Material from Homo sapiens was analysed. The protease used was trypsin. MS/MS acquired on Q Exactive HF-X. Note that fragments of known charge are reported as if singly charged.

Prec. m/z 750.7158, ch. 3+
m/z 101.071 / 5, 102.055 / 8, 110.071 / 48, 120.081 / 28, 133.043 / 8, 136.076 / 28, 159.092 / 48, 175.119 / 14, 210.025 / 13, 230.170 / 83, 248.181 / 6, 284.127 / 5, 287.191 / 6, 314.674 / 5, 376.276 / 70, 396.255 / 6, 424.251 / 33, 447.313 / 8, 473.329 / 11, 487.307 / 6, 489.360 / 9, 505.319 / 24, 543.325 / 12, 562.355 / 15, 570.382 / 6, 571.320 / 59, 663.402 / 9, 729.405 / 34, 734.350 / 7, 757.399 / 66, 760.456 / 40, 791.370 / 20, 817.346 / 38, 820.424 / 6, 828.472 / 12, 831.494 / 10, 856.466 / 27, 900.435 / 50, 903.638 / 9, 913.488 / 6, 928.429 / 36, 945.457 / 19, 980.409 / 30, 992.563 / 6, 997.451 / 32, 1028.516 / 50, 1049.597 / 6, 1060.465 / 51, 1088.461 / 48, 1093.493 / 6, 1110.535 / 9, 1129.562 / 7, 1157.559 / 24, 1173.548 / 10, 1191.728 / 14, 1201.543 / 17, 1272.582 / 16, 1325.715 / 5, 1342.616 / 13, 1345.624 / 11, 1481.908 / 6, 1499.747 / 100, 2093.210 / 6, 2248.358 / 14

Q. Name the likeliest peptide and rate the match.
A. [+229.1629]-ASWC[+57.0215]GHC[+57.0215]IAFAPTWK[+229.1629] 99%

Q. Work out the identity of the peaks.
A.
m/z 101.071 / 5 ?, 102.055 / 8 ?, 110.071 / 48 immonium H, 120.081 / 28 immonium F, 133.043 / 8 immonium C(cam), 136.076 / 28 ?, 159.092 / 48 immonium W, 175.119 / 14 ?, 210.025 / 13 ?, 230.170 / 83 cleaved tag, 248.181 / 6 ?, 284.127 / 5 ?, 287.191 / 6 ?, 314.674 / 5 ?, 376.276 / 70 y1, 396.255 / 6 ?, 424.251 / 33 ?, 447.313 / 8 ?, 473.329 / 11 ?, 487.307 / 6 ?, 489.360 / 9 ?, 505.319 / 24 ?, 543.325 / 12 ?, 562.355 / 15 y2, 570.382 / 6 ?, 571.320 / 59 ?, 663.402 / 9 y3, 729.405 / 34 ?, 734.350 / 7 b4, 757.399 / 66 ?, 760.456 / 40 y4, 791.370 / 20 b5, 817.346 / 38 ?, 820.424 / 6 ?, 828.472 / 12 ?, 831.494 / 10 y5, 856.466 / 27 ?, 900.435 / 50 a6, 903.638 / 9 ?, 913.488 / 6 ?, 928.429 / 36 b6, 945.457 / 19 ?, 980.409 / 30 ?, 992.563 / 6 ?, 997.451 / 32 ?, 1028.516 / 50 ?, 1049.597 / 6 y7, 1060.465 / 51 a7, 1088.461 / 48 b7, 1093.493 / 6 ?, 1110.535 / 9 ?, 1129.562 / 7 ?, 1157.559 / 24 ?, 1173.548 / 10 a8, 1191.728 / 14 ?, 1201.543 / 17 b8, 1272.582 / 16 b9, 1325.715 / 5 ?, 1342.616 / 13 ?, 1345.624 / 11 ?, 1481.908 / 6 ?, 1499.747 / 100 ?, 2093.210 / 6 ?, 2248.358 / 14 ?

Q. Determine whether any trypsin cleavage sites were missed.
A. There are none.

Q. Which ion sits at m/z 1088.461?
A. mz=1088.461; ion=b7; description=the first 7 residues (ASWCGHC), charge 1+

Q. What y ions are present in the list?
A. y1, y2, y3, y4, y5 and y7.

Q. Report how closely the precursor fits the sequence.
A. We calculate m/z 750.7166, so the error is -1.1 ppm.